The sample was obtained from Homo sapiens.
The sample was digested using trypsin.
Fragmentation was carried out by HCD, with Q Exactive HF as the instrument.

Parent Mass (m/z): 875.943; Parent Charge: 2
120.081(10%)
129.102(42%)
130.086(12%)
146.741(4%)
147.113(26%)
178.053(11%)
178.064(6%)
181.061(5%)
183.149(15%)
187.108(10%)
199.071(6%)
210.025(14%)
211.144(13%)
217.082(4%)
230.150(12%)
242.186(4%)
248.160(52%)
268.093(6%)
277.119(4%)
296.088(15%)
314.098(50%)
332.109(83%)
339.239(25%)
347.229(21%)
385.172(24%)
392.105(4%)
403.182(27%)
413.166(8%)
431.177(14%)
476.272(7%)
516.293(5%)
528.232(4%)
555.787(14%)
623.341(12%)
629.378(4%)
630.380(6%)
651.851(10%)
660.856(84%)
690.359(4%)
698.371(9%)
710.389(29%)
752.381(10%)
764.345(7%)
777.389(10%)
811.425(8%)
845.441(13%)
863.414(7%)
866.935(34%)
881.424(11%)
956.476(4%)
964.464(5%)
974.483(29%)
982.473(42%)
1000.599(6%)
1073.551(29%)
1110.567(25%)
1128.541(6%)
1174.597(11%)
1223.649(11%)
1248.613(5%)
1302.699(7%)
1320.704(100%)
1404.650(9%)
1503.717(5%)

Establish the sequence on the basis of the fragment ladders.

The precursor at m/z 875.943 with charge 2+ has a neutral mass of 1749.871 Da.

Stepping through the y ions from the C-terminus, beginning from water plus a proton (19.018):
y1 147.113: +128.095 = K
y2 248.160: +101.047 = T
y3 347.229: +99.069 = V
y4 476.272: +129.043 = E
y5 623.341: +147.069 = F
y6 752.381: +129.040 = E
y7 881.424: +129.043 = E
y8 982.473: +101.049 = T
y9 1110.567: +128.094 = K
y10 1223.649: +113.082 = L/I
y11 1320.704: +97.055 = P
MH+ exceeds the last y ion by 430.17, corresponding to a gap, left open

We read the b series from the N-terminus, starting from a proton (1.007):
b2 217.082: +216.075 = possibly D + T, or E + S (order not shown)
b3 332.109: +115.027 = D
b4 431.177: +99.068 = V
b5 528.232: +97.055 = P
b 1128.541: +600.309 = a gap, left open
b 1404.650: +276.109 = possibly E + F (order not shown)
b 1503.717: +99.067 = V
What is left from the last b ion to MH+ less water: 229.15 = possibly K + T (order not shown)

Result: <gap 216.075>DVPLKTEEFEVTK, incomplete where a mass is shown. I and L are not distinguished.

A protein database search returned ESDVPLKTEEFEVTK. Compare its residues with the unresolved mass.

216.075 = ES (calculated 216.075)
Peptide mass: 1749.867 Da (calculated).

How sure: firm, 99%
Interpreted peaks: 120.081 imm. F | 129.102 y1-H2O | 130.086 y1-NH3 | 147.113 y1 | 183.149 internal PL-CO | 199.071 b2-H2O | 211.144 internal PL | 217.082 b2 | 230.150 y2-H2O | 242.186 internal LK | 248.160 y2 | 277.119 internal EF | 314.098 b3-H2O | 332.109 b3 | 339.239 internal PLK | 347.229 y3 | 403.182 a4 | 413.166 b4-H2O | 431.177 b4 | 476.272 y4 | 528.232 b5 | 555.787 y9 2+ | 623.341 y5 | 651.851 y11-H2O 2+ | 660.856 y11 2+ | 698.371 internal PLKTEE | 710.389 y12 2+ | 752.381 y6 | 811.425 y14 2+ | 863.414 y7-H2O | 866.935 precursor-H2O 2+ | 881.424 y7 | 964.464 y8-H2O | 982.473 y8 | 1110.567 y9 | 1128.541 b10 | 1223.649 y10 | 1302.699 y11-H2O | 1320.704 y11 | 1404.650 b12 | 1503.717 b13